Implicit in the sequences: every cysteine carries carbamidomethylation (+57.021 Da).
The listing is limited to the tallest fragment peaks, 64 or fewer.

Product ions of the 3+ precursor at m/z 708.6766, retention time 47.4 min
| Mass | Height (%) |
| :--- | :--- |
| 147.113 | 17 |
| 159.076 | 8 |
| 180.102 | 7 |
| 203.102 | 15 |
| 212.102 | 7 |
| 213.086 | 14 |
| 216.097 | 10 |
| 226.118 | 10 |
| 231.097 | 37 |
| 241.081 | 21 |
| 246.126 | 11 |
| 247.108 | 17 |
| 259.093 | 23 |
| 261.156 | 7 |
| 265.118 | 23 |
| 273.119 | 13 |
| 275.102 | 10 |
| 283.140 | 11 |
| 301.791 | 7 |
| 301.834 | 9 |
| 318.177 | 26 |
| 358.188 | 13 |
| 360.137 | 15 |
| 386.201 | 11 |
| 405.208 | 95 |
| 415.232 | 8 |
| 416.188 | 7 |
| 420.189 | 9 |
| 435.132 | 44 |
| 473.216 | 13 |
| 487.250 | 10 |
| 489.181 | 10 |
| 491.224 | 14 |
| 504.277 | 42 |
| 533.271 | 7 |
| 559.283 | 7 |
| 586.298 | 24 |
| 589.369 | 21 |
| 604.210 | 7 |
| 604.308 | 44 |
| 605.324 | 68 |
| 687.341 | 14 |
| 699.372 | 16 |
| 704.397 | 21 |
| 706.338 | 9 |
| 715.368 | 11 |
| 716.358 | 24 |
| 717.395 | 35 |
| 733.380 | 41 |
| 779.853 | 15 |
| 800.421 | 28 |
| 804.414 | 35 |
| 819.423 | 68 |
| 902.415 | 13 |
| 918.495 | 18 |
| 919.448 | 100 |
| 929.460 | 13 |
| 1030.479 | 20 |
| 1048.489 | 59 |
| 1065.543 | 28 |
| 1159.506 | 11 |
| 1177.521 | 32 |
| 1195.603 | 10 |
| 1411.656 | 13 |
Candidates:
- IGSQFAITEEEN[Deamidated]AQTVSGNK [0.99]
Chemical formula: C89H142N24O36
Theoretical neutral mass: 2123.0019 Da
Precursor mass error: +2.9 ppm
Share of listed intensity explained: 69%
Peak annotations:
| m/z | ion |
|---|---|
| 919.448 | y9+ |
| 405.208 | y4+ |
| 605.324 | y6+ |
| 1048.489 | y10+ |
| 604.308 | b6+ |
| 504.277 | y5+ |
| 733.380 | y7+ |
| 231.097 | int. TE |
| 804.414 | y8+ |
| 717.395 | b7+ |
| 1177.521 | y11+ |
| 800.421 | b8-H2O+ |
| 318.177 | y3+ |
| 716.358 | y7-NH3+ |
| 586.298 | b6-H2O+ |
| 259.093 | int. EE |
| 241.081 | int. EE-H2O |
| 1030.479 | y10-H2O+ |
| 147.113 | y1+ |
| 699.372 | b7-H2O+ |
| 203.102 | int. TE-CO |
| 360.137 | int. TEE |
| 213.086 | int. TE-H2O |
| 273.119 | int. GSQ |
| 929.460 | b9-H2O+ |
| 902.415 | y9-NH3+ |
| 358.188 | y7-H2O++ |
| 715.368 | y7-H2O+ |
| 1159.506 | y11-H2O+ |
| 386.201 | b4+ |
| 216.097 | int. SQ |
| 487.250 | y5-NH3+ |
| 489.181 | int. TEEE |
| 420.189 | int. GSQF |
| 533.271 | b5+ |
| 261.156 | y2+ |

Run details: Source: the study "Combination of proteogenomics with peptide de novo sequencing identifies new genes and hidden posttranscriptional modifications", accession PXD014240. The biological source of the sample is Sordaria macrospora. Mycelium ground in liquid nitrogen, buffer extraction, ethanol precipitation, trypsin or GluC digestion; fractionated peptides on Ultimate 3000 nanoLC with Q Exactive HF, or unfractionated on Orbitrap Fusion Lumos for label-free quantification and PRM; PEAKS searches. Sample details: strain: R19027 (wild type); genotype: wild type; genome: PRJNA391581; material: mycelium; time: 7 days; medium: BMM liquid medium; method: trypsin digestion, pH 8. The digesting enzyme was trypsin.